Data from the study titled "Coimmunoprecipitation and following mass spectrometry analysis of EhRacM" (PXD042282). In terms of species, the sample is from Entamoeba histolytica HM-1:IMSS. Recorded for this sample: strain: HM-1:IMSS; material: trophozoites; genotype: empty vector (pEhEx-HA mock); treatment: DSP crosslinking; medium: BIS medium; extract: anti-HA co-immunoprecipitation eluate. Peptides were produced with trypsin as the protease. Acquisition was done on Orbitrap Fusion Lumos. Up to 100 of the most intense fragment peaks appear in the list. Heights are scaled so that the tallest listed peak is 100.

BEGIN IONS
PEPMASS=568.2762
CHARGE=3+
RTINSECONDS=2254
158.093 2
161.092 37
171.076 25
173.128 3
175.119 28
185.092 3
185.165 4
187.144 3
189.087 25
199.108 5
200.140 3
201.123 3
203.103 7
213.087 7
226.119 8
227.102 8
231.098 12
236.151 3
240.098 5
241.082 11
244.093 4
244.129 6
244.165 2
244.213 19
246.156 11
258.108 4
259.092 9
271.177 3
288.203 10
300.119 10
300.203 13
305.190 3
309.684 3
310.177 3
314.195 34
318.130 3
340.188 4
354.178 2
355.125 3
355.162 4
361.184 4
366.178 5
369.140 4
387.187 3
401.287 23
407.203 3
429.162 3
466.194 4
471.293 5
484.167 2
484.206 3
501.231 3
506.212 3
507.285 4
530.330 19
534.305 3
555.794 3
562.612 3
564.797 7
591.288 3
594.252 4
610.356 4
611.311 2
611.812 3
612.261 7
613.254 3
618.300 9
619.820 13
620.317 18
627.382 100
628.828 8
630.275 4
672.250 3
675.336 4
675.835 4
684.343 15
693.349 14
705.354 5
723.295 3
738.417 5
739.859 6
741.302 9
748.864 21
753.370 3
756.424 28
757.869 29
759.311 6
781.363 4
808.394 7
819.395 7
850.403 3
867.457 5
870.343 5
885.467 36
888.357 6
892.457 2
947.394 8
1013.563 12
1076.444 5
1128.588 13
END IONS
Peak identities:
  158.09 y1-17
  161.09 a2
  171.08 b2-18
  175.12 y1
  189.09 b2
  199.11 int. EP-28
  203.10 int. TE-28
  213.09 int. TE-18
  227.10 int. EP
  231.10 int. TE
  240.10 int. EQ-18
  241.08 int. EE-18
  244.09 int. QD
  244.13 int. DK
  258.11 int. EQ
  259.09 int. EE
  271.18 y2-17
  288.20 y2
  300.12 b3-18
  305.19 y5-18(2+)
  314.20 y5(2+)
  318.13 b3
  340.19 int. PEI
  387.19 int. KEE
  401.29 y3
  429.16 b4-18
  501.23 int. EQDK
  507.29 y8(2+)
  530.33 y4
  555.79 y9-18(2+)
  564.80 y9(2+)
  610.36 y5-17
  619.82 y10-18(2+)
  620.32 y10-17(2+)
  627.38 y5
  628.83 y10(2+)
  672.25 b6-18
  684.34 y11-18(2+)
  693.35 y11(2+)
  738.42 y6-18
  748.86 y12-18(2+)
  756.42 y6
  757.87 y12(2+)
  808.39 y13(2+)
  867.46 y7-18
  885.47 y7
  947.39 b8
  1013.56 y8
  1076.44 b9
  1128.59 y9
Proposed sequence: STEEQDKEEPEIIR - 99%
Elemental formula: C70H115N19O30; Precursor error: +0.6 ppm; Share of listed intensity explained: 74%; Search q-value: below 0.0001; Protein: Coronin (EHI_122800, C4M5M6); Organism: Entamoeba histolytica